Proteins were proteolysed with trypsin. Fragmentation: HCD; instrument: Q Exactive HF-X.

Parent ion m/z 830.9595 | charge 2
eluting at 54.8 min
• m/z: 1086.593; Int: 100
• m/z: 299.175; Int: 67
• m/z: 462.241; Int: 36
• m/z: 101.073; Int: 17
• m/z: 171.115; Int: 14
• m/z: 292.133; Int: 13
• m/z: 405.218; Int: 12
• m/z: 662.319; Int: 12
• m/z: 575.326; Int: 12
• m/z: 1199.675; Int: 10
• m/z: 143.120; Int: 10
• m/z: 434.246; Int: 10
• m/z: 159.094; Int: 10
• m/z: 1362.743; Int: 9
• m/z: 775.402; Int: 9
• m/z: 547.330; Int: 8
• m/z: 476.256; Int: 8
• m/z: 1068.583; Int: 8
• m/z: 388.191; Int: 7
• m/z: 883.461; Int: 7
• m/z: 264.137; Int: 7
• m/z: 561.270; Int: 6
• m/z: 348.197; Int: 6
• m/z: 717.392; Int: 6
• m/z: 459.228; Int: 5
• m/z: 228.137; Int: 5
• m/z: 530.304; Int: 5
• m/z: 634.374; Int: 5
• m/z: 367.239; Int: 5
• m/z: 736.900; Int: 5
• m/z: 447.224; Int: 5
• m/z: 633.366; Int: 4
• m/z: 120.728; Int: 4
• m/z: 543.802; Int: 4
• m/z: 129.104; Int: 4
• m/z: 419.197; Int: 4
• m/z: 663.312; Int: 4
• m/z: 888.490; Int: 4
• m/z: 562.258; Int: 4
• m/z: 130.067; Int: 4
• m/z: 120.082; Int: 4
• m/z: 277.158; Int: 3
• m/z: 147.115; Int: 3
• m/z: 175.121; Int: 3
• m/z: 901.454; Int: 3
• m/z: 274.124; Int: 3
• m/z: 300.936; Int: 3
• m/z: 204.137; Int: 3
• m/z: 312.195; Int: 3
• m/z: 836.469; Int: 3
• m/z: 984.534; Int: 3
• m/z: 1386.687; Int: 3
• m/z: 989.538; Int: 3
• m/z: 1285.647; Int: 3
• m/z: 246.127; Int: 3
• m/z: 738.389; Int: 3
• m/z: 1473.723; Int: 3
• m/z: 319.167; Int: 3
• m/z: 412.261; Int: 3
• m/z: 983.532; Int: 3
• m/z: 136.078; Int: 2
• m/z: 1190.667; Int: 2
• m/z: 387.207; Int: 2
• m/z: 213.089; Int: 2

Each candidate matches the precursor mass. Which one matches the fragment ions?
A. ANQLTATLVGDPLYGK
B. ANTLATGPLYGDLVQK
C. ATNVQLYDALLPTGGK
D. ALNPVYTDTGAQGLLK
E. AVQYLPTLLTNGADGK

E. b and y ion matches: 2 for A, 1 for B, 2 for C, 3 for D and 17 for E.

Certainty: 0.99
Annotated peaks:
imm(Q): 101.073
y1-H2O: 129.104
imm(Y): 136.078
a2: 143.120
y1: 147.115
b2: 171.115
y2: 204.137
int(VQ): 228.137
int(QY-CO): 264.137
int(YL): 277.158
int(QY): 292.133
b3: 299.175
int(LPT): 312.195
y3: 319.167
int(QYL): 405.218
a4: 434.246
y5: 447.224
b4: 462.241
y11(2+): 543.802
a5: 547.330
y6: 561.270
b5: 575.326
y7: 662.319
y14-H2O(2+): 736.900
y8: 775.402
y9: 888.490
y10: 989.538
y11-H2O: 1068.583
y11: 1086.593
y12: 1199.675
y13: 1362.743